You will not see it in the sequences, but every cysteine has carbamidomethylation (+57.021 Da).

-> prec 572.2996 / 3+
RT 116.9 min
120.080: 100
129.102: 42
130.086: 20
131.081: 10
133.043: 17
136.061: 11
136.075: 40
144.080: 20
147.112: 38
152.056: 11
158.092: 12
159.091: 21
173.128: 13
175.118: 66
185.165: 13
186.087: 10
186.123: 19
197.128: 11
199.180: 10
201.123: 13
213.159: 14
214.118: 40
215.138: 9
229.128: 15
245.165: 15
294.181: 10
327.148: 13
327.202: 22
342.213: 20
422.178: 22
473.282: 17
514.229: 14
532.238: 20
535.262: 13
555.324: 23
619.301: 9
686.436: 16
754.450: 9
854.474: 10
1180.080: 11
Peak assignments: y1 +K at 147.112, y7 at 854.474, b5 at 532.238, y1-18 at 129.102, y1-17 at 130.086, b5-18 at 514.229, a2 at 245.165, F immonium at 120.080
Likeliest peptide: (+26)-VFDSGVMVIELQSHK [toss-up]; alternatively VNGTMVTNSSHLEVVK [long shot]
More than one peptide fits the precursor and some of the fragments.
Precursor neutral mass: 1713.877 Da

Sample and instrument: The sample is from Homo sapiens. Experimental condition: strain: OCI-AML5; material: cells. The protease used was trypsin. Fragmentation by HCD; spectra measured on Q Exactive HF.